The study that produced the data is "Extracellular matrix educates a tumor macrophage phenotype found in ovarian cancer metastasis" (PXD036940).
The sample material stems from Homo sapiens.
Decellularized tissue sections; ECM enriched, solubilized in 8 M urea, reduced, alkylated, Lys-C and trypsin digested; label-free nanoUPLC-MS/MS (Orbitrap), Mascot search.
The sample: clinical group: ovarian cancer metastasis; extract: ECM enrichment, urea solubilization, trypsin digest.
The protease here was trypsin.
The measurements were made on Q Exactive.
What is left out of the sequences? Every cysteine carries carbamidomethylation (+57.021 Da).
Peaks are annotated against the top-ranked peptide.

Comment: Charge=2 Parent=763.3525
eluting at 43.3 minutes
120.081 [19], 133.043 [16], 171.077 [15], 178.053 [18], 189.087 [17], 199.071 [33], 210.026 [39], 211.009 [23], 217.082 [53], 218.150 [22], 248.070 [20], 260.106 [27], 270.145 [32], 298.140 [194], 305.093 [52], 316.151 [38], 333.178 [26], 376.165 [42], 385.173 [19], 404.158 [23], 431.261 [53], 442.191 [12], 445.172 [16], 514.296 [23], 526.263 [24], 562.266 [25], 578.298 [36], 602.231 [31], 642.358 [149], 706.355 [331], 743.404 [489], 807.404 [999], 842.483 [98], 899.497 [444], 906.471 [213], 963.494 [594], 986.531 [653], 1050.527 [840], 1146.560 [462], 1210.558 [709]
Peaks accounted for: 133.043 (imm. C(cam)), 189.087 (a(2)), 199.071 (b(2)-H2O), 217.082 (b(2)), 218.150 (y(2)), 248.070 (int. CS), 260.106 (int. VC), 298.140 (b(3)-H2O), 305.093 (int. CSG), 316.151 (b(3)), 404.158 (int. VCSG), 431.261 (y(4)), 514.296 (y(5)-CH4SO), 578.298 (y(5)), 642.358 (y(7)-CH4SO), 706.355 (y(7)), 743.404 (y(8)-CH4SO), 807.404 (y(8)), 899.497 (y(10)-CH4SO), 906.471 (y(9)), 963.494 (y(10)), 986.531 (y(11)-CH4SO), 1050.527 (y(11)), 1146.560 (y(12)-CH4SO), 1210.558 (y(12))
Ranking:
1) DTVCSGVTGAM(ox)NVAK [0.99]
Chemical formula: C60H104N18O24S2 | Error: -0.5 ppm | Organism: Homo sapiens | Neutral mass: 1524.690 Da